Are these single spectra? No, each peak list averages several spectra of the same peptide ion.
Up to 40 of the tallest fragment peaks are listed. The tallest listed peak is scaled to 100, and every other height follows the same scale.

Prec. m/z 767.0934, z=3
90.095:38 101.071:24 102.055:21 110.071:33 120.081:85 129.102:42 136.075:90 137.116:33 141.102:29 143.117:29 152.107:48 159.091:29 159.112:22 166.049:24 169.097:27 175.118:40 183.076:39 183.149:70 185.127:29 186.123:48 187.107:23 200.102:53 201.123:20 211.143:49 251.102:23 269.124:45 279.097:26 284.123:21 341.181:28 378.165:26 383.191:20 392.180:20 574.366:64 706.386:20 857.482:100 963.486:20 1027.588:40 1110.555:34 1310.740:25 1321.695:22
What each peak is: 175.118 = y1, 574.366 = y5, 857.482 = y8, 1027.588 = y10, 1310.740 = y12, 200.102 = b2, 183.076 = b2-NH3, 269.124 = b3-H2O, 284.123 = internal PAD, 341.181 = internal SK(+68.03)G, 378.165 = internal VDY, 392.180 = internal DYL, 101.071 = Imm-Q, 136.075 = Imm-Y
Match: AQSVVDYLISK(+68.03)GIPADKISAR (90%)
Elemental formula: C103H171N27O32
Share of listed intensity explained: 42%
Backbone bonds with an ion: 6 of 20
From protein: Outer membrane protein A (ompA, P0A910)
Protein positions: 278-298
Order not shown by the fragments: A1-Q2, S3-I9, S10-K11, G12-I13, P14-D16, K17-A20

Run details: Biological source: Escherichia coli. How were the ions fragmented? By HCD.